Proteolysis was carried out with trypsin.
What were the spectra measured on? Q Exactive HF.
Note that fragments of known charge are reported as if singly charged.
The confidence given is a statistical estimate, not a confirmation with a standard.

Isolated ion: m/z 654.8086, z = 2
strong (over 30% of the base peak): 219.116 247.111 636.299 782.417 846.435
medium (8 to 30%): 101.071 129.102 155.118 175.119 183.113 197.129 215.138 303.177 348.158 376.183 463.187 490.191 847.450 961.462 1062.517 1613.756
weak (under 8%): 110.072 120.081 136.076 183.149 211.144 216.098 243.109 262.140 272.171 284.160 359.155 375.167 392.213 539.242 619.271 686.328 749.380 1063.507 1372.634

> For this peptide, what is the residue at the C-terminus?
K, that is, lysine.

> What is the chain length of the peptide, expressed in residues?
11 residues in total.

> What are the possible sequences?
M[Oxidation]VTDPLPYNDK - 99%

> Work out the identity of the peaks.
262.140: y2 +DK, 376.183: y3 +N, 539.242: y4 +Y, 636.299: y5 +P, 749.380: y6 +L, 846.435: y7 +P, 961.462: y8 +D, 1062.517: y9 +T, 247.111: b2 +M[Oxidation]V, 348.158: b3 +T, 463.187: b4 +D, 129.102: y1-H2O, 359.155: y3-NH3, 619.271: y5-NH3, 183.113: b2-CH4SO, 284.160: b3-CH4SO, 219.116: a2, 183.149: int PL-CO, 211.144: int PL, 375.167: int PYN, 490.191: int PYND, 136.076: immonium Y